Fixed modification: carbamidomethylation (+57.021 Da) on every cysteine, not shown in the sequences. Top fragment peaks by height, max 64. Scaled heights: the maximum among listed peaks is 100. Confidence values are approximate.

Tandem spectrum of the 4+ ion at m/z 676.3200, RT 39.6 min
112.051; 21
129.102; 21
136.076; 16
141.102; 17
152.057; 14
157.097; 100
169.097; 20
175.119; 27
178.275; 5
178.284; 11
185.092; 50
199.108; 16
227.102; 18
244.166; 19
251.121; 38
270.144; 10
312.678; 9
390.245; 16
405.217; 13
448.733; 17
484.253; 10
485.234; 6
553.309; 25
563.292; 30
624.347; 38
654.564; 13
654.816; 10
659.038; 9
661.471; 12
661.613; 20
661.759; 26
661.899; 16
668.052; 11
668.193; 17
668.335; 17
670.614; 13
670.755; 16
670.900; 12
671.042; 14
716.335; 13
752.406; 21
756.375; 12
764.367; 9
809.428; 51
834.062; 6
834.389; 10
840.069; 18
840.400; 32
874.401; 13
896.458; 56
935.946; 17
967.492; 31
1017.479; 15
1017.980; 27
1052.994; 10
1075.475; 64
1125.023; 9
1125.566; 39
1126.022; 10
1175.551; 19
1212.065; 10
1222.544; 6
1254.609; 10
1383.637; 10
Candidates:
  SPPATGSAYGSSQKEESAASGGAAYSKR: 99%
Elemental formula: C112H176N34O44 | Calculated mass: 2701.2580 Da | Error: -2.6 ppm | Bonds covered: 18 of 27 | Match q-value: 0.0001 | Organism: Mus musculus
Annotation:
ion	m/z
a2	157.097
b24 2+	1075.475
y9	896.458
y8	809.428
b2	185.092
y12	1125.566
y5	624.347
y26 3+ M+1	840.400
y10	967.492
y1	175.119
y20 2+ M+1	1017.980
y4	553.309
y7	752.406
internal PA	169.097
y24 2+	1175.551
y26 3+	840.069
internal PA-CO	141.102
y19 2+	935.946
y9 2+	448.733
Imm-Y	136.076
y3	390.245
y20 2+	1017.479
y27 4+	654.564
y8 2+	405.217
y15 2+	756.375
y13	1254.609
y10 2+	484.253
y21 2+	1052.994
internal PAT	270.144
y27 4+ M+1	654.816
y23 2+	1125.023
y5 2+	312.678
internal PATGSA	485.234

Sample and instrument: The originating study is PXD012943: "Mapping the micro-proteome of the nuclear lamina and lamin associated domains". Source species: Mus musculus. For digestion, trypsin was used. The mass spectrometer used was LTQ Orbitrap, with HCD as the fragmentation method.